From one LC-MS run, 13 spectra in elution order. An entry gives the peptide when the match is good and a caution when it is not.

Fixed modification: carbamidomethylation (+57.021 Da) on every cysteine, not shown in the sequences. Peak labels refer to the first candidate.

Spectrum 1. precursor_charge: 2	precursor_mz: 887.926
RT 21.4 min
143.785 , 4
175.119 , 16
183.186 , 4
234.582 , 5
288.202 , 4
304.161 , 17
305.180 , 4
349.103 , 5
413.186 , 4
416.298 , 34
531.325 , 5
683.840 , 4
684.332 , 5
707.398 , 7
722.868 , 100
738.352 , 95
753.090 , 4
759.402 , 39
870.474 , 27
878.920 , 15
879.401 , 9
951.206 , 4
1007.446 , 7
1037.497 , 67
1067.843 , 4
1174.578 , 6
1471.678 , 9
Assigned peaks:
y_1+ 175.119
y_2+ 304.161
y_6+ 738.352
y_9+ 1007.446
y_13++ 722.868
b_11+ 1037.497
b_15+ 1471.678
precursor-H2O++ 878.920
precursor-NH3++ 879.401
Proposed peptide: ASGDLPARPGDHPAEER 0.90
Monoisotopic mass: 1773.8394 Da
Share of listed intensity explained: 66%
Bond coverage: 5 of 16

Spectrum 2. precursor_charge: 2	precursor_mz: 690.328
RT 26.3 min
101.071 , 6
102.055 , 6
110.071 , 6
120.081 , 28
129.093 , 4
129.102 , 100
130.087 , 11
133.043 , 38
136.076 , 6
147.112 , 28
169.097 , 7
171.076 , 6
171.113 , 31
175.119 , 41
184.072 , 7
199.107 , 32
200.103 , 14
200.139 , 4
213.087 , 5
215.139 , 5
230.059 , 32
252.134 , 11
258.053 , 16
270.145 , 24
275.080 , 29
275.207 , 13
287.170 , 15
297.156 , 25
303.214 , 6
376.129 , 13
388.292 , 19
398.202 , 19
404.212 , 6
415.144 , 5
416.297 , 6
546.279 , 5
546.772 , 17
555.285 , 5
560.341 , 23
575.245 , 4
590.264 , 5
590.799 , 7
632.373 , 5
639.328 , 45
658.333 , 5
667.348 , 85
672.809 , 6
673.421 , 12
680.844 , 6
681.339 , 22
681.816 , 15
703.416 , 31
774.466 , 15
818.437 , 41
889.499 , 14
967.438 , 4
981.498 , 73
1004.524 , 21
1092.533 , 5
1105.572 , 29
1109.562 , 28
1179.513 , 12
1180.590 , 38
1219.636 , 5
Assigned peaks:
y_1+ 147.112
y_2+ 275.207
y_3+ 388.292
y_5+ 560.341
y_6+ 673.421
y_7+ 774.466
y_8+ 889.499
y_9+ 1004.524
y_10+ 1105.572
b_2+ 275.080
b_3+ 376.129
y_1-H2O+ 129.102
y_1-NH3+ 130.087
b_2-NH3+ 258.053
a_1+ 133.043
precursor-NH3++ 681.816
Proposed peptide: CNTDDTIGDLKK 0.99
Monoisotopic mass: 1378.6398 Da
Share of listed intensity explained: 33%
Bond coverage: 9 of 11

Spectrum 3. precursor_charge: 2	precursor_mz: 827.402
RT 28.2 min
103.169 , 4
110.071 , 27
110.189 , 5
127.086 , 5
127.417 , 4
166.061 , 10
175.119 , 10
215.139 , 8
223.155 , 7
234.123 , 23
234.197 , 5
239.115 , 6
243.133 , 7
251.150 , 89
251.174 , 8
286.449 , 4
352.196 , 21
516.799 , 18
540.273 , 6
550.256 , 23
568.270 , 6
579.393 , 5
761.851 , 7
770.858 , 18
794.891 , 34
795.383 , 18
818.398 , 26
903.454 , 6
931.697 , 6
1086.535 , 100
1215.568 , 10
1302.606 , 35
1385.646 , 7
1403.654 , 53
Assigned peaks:
y_1+ 175.119
y_10+ 1086.535
y_11+ 1215.568
y_12+ 1302.606
y_13+ 1403.654
y_14++ 770.858
b_2+ 251.150
b_3+ 352.196
b_5+ 568.270
y_13-H2O+ 1385.646
y_14-H2O++ 761.851
b_5-H2O+ 550.256
a_2+ 223.155
a_5+ 540.273
precursor-H2O++ 818.398
HT internal 239.115
imm(H) 110.071
Proposed peptide: LHTSEPGASTQPLCR 0.90
Monoisotopic mass: 1652.7941 Da
Share of listed intensity explained: 73%
Bond coverage: 6 of 14

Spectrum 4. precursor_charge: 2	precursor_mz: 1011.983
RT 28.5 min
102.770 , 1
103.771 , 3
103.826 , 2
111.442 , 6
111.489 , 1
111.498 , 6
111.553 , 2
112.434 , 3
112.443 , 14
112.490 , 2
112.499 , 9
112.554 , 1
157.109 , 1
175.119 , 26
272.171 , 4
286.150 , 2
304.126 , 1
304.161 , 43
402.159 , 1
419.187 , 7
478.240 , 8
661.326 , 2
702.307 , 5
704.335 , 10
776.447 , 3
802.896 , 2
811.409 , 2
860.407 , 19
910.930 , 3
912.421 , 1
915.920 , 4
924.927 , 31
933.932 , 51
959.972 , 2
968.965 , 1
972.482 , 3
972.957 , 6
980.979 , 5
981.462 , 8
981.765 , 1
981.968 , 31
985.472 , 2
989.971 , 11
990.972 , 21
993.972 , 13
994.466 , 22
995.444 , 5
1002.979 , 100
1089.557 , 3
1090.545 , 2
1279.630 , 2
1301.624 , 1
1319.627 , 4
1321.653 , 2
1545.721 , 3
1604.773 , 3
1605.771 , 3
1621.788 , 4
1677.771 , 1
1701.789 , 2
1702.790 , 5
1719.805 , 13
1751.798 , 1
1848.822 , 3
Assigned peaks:
y_1+ 175.119
y_2+ 304.161
y_3+ 419.187
y_6+ 702.307
y_11+ 1319.627
y_13+ 1545.721
b_4+ 478.240
b_6+ 704.335
b_11+ 1321.653
b_11++ 661.326
b_14+ 1604.773
b_14++ 802.896
b_15+ 1719.805
b_15++ 860.407
b_16+ 1848.822
b_16++ 924.927
y_1-H2O+ 157.109
y_2-H2O+ 286.150
y_3-NH3+ 402.159
y_11-H2O+ 1301.624
b_3-H2O+ 304.126
b_15-H2O+ 1701.789
b_15-NH3+ 1702.790
b_16-H2O++ 915.920
precursor-H2O++ 1002.979
b_14+ M+1 1605.771
Proposed peptide: TYGRPEGQYLRPGEDER 0.90
Monoisotopic mass: 2021.9555 Da
Share of listed intensity explained: 54%
Bond coverage: 6 of 16

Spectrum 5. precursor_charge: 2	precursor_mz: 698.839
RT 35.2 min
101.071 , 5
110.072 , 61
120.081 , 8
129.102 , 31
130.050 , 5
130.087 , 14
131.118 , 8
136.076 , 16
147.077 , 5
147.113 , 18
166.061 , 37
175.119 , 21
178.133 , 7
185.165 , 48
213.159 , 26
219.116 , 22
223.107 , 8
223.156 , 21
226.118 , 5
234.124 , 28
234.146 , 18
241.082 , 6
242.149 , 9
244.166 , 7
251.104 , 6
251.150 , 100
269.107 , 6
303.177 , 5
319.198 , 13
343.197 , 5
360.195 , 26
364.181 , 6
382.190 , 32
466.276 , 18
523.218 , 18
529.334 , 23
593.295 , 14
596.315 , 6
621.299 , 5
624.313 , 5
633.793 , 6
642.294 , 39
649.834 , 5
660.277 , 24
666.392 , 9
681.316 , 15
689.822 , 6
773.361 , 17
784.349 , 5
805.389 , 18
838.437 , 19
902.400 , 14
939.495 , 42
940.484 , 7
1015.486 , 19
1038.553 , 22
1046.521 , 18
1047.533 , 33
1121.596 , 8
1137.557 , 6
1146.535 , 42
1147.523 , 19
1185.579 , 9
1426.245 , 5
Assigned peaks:
y_1+ 147.113
y_2+ 234.146
y_4+ 523.218
y_5+ 660.277
y_6+ 773.361
y_7+ 902.400
y_8+ 1015.486
y_9+ 1146.535
y_10++ 642.294
b_2+ 251.150
b_3+ 382.190
b_5+ 624.313
y_1-H2O+ 129.102
y_1-NH3+ 130.087
b_3-H2O+ 364.181
b_6-H2O++ 360.195
a_2+ 223.156
HM internal 269.107
imm(H) 110.072
Proposed peptide: LHMLELHCESK 0.99
Monoisotopic mass: 1395.6639 Da
Share of listed intensity explained: 45%
Bond coverage: 9 of 10
Looks chimeric with: VIM(+15.99)VTGDHPITAK, charge 2, m/z 699.38; its peaks: b_2+ 213.159, y_3+ 319.198, y_5+ 529.334, y_6+ 666.392, y_8+ 838.437, y_9+ 939.495, y_10+ 1038.553

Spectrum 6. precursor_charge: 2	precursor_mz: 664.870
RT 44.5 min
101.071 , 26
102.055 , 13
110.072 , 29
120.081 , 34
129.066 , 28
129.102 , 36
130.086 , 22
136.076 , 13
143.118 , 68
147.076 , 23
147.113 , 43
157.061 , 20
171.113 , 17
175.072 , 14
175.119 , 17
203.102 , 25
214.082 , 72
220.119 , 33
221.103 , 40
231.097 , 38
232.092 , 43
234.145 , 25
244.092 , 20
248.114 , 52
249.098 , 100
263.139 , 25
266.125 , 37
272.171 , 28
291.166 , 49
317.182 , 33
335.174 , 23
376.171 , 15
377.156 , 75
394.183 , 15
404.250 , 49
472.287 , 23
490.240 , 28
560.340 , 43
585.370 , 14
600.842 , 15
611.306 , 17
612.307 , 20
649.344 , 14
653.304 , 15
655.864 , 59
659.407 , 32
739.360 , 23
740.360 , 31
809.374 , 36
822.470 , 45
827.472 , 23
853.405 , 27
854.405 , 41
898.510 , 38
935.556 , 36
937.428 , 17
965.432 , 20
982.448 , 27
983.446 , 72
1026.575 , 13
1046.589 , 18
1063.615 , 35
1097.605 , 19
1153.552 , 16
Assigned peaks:
y_1+ 147.113
y_2+ 234.145
y_3+ 291.166
y_4+ 404.250
y_6+ 560.340
y_7+ 659.407
y_8+ 822.470
y_9+ 935.556
y_10+ 1063.615
y_11++ 600.842
b_2+ 266.125
b_3+ 394.183
y_1-H2O+ 129.102
y_1-NH3+ 130.086
y_10-NH3+ 1046.589
b_2-H2O+ 248.114
b_2-NH3+ 249.098
b_3-H2O+ 376.171
b_3-NH3+ 377.156
b_4-NH3+ 490.240
b_5-NH3+ 653.304
a_1+ 101.071
precursor-H2O++ 655.864
LG-CO internal 143.118
LG internal 171.113
YV internal 263.139
imm(H) 110.072
imm(Y) 136.076
Proposed peptide: QHQLYVGVLGSK 0.99
Monoisotopic mass: 1327.7248 Da
Share of listed intensity explained: 51%
Bond coverage: 10 of 11
Looks chimeric with: GADFQCFQQAR, charge 2, m/z 664.29; its peaks: b_2+ 129.066, y_1+ 175.119, b_3+ 244.092, y_5+ 649.344, y_6+ 809.374, y_7+ 937.428

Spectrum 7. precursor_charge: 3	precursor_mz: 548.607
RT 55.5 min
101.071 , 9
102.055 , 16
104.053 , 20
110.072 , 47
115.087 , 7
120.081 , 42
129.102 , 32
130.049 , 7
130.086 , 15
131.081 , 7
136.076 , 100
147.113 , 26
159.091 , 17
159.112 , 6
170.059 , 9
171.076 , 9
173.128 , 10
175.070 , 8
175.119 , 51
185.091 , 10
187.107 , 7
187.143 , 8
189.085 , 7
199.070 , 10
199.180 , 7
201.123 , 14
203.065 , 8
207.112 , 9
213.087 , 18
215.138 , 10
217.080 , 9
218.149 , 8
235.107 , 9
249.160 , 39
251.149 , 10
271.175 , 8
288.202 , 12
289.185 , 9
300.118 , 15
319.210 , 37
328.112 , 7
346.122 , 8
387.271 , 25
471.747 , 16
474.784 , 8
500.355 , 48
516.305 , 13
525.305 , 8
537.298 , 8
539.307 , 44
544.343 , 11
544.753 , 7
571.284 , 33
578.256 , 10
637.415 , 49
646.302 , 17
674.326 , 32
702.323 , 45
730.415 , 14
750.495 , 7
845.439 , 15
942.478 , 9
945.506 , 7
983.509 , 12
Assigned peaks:
y_1+ 147.113
y_2+ 218.149
y_3+ 289.185
y_6+ 544.343
y_8+ 730.415
y_9+ 845.439
y_10+ 942.478
y_10++ 471.747
b_5+ 571.284
b_6+ 702.323
y_1-H2O+ 129.102
y_1-NH3+ 130.086
y_2-NH3+ 201.123
y_3-H2O+ 271.175
a_1+ 102.055
a_6+ 674.326
imm(M) 104.053
Proposed peptide: ERDLGMPDGEAALAAK 0.99
Monoisotopic mass: 1642.7985 Da
Share of listed intensity explained: 28%
Bond coverage: 8 of 15

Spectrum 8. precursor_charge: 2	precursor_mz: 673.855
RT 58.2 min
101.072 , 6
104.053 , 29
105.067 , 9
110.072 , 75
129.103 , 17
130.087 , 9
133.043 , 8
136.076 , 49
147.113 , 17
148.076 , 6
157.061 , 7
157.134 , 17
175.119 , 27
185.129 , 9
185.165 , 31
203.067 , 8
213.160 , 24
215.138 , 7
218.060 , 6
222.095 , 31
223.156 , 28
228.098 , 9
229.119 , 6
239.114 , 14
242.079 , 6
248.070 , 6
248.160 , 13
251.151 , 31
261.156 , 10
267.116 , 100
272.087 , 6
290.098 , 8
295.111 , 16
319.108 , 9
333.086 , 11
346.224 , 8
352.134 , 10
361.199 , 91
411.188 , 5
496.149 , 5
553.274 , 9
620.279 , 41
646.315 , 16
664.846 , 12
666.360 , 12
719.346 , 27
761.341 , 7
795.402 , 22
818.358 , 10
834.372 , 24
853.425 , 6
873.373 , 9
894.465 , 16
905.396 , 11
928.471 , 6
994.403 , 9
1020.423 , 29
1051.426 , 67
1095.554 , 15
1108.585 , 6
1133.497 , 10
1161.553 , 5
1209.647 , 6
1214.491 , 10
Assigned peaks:
y_1+ 147.113
y_2+ 248.160
y_10+ 1108.585
y_11+ 1209.647
b_2+ 239.114
b_8+ 873.373
y_1-H2O+ 129.103
y_1-NH3+ 130.087
precursor-H2O++ 664.846
imm(H) 110.072
imm(Y) 136.076
Proposed peptide: HTAEEYAALLTK 0.80

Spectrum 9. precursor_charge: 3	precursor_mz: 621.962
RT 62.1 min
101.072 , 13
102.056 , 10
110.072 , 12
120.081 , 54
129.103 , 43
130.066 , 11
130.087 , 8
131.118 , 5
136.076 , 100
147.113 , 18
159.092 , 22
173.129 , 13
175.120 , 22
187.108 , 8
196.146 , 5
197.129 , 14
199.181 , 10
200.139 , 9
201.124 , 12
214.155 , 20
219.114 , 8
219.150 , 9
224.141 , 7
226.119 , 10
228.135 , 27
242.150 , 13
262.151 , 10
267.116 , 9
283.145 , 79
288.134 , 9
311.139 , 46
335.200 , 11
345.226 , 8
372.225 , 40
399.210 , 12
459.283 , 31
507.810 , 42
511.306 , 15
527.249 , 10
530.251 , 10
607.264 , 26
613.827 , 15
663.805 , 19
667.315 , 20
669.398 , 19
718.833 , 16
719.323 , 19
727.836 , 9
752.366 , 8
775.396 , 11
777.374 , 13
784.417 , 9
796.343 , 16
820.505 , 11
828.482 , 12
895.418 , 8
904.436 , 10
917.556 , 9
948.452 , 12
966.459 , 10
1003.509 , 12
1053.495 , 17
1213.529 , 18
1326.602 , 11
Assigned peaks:
y_1+ 175.120
y_2+ 262.151
y_3+ 399.210
y_4+ 530.251
y_5+ 667.315
y_6+ 796.343
y_7+ 895.418
y_8+ 966.459
y_9+ 1053.495
y_9++ 527.249
y_10+ 1213.529
y_10++ 607.264
y_11+ 1326.602
y_11++ 663.805
y_12++ 727.836
y_13++ 777.374
b_2+ 311.139
y_8-H2O+ 948.452
y_12-H2O++ 718.833
y_12-NH3++ 719.323
a_2+ 283.145
VQ-CO internal 200.139
QL-CO internal 214.155
VQ internal 228.135
QL internal 242.150
imm(Q) 101.072
imm(E) 102.056
imm(H) 110.072
imm(F) 120.081
imm(Y) 136.076
Proposed peptide: YFVQLCSAVEHMHSR 0.99
Monoisotopic mass: 1862.8556 Da
Share of listed intensity explained: 58%
Bond coverage: 13 of 14

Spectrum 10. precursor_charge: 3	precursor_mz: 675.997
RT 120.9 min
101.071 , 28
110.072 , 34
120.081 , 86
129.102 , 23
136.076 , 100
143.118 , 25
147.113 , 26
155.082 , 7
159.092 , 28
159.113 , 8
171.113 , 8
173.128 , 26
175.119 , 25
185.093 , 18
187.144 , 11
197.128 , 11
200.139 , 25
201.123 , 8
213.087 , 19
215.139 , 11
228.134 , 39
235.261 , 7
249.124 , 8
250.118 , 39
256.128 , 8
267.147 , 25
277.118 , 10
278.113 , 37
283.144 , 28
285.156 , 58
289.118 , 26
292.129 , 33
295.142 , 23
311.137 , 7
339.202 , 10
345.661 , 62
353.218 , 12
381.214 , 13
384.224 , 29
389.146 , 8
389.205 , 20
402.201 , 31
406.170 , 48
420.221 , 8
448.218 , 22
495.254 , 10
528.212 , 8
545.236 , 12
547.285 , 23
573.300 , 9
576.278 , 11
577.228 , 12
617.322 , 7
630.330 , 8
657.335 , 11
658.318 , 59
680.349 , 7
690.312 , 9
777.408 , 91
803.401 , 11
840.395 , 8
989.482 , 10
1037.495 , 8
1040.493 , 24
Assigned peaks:
y_1+ 175.119
y_6+ 680.349
y_7+ 777.408
y_7++ 389.205
y_9+ 989.482
y_9++ 495.254
b_5+ 577.228
b_5++ 289.118
b_6+ 690.312
b_6++ 345.661
b_7+ 803.401
b_7++ 402.201
b_9+ 1037.495
imm(H) 110.072
imm(F) 120.081
imm(Y) 136.076
Proposed peptide: HACHALLYAPDPGMLFGR 0.90
Monoisotopic mass: 2024.9713 Da
Share of listed intensity explained: 37%
Bond coverage: 7 of 17

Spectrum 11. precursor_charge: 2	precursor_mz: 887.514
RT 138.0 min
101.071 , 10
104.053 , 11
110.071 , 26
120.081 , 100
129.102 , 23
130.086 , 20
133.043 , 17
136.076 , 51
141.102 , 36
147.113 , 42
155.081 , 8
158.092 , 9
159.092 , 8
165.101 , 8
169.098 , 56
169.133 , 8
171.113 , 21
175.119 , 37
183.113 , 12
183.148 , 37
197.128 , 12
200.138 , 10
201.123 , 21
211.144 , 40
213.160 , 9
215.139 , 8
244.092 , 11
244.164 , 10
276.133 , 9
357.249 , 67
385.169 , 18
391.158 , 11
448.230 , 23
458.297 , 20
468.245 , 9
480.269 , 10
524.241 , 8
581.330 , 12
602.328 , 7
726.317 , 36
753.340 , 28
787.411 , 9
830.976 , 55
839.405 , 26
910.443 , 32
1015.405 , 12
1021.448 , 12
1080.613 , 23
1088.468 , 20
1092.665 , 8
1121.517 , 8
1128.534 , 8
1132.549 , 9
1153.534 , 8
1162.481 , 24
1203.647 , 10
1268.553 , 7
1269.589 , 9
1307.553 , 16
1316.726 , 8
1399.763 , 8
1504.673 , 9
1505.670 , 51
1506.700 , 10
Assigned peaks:
y_1+ 147.113
y_3+ 357.249
y_4+ 458.297
y_9+ 1080.613
y_14++ 830.976
b_2+ 211.144
b_5+ 581.330
b_8++ 480.269
b_10+ 1203.647
b_10++ 602.328
b_11+ 1316.726
y_1-H2O+ 129.102
y_1-NH3+ 130.086
b_12-H2O+ 1399.763
a_2+ 183.148
PLQE internal 468.245
imm(Q) 101.071
imm(M) 104.053
imm(H) 110.071
Proposed peptide: IPLQELHQMILTPIK 0.99
Monoisotopic mass: 1773.0223 Da
Share of listed intensity explained: 34%
Bond coverage: 9 of 14

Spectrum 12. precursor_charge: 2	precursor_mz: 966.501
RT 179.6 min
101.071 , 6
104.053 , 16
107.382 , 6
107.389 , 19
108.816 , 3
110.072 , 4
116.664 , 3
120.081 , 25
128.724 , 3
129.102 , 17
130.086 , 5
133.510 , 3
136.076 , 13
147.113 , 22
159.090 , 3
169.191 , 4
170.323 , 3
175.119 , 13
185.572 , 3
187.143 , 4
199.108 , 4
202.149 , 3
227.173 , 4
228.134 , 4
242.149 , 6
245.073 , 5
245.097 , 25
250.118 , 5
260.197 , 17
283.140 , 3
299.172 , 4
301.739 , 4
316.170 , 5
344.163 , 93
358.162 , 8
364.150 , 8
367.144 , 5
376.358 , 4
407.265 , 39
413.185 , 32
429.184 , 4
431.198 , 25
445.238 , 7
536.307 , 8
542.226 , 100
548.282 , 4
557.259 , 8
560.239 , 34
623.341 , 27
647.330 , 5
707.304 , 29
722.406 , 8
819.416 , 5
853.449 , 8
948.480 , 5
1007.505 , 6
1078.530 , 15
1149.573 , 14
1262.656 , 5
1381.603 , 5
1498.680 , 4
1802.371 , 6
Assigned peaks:
y_1+ 147.113
y_2+ 260.197
y_6+ 647.330
y_8+ 819.416
y_10+ 1007.505
y_11+ 1078.530
y_12+ 1149.573
y_13+ 1262.656
b_2+ 245.073
b_3+ 358.162
b_5+ 557.259
y_1-H2O+ 129.102
y_1-NH3+ 130.086
imm(Q) 101.071
Proposed peptide: DELQALLAATSTAGSQDIK 0.90
Monoisotopic mass: 1930.9848 Da
Share of listed intensity explained: 18%
Bond coverage: 11 of 18

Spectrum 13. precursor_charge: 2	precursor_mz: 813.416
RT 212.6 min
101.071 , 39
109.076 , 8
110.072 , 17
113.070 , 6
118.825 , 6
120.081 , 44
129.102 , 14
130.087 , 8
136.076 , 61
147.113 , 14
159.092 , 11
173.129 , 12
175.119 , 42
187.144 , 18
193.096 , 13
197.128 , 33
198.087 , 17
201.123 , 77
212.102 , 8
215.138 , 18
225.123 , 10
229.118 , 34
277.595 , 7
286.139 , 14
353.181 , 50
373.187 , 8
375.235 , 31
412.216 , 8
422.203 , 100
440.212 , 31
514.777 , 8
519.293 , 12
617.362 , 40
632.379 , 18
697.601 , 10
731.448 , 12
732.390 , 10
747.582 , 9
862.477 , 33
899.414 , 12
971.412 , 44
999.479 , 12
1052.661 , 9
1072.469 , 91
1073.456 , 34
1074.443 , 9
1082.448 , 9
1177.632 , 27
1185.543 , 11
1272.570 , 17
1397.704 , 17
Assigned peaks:
y_1+ 147.113
y_4+ 519.293
y_5+ 632.379
y_6+ 731.448
y_10+ 1177.632
y_12+ 1397.704
b_2+ 229.118
b_3+ 286.139
y_1-H2O+ 129.102
y_1-NH3+ 130.087
a_2+ 201.123
VLC internal 373.187
imm(Y) 136.076
Proposed peptide: DIGYSDIMVLCVLK 0.99
Monoisotopic mass: 1624.8205 Da
Share of listed intensity explained: 26%
Bond coverage: 7 of 13

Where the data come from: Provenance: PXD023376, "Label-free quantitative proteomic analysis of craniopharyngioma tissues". Sampled organism(s): Homo sapiens. Experimental condition: material: tumor tissue; clinical group: adamantinomatous craniopharyngioma. Protease: trypsin. Instrument used: Q Exactive Plus. Fragmentation used: HCD.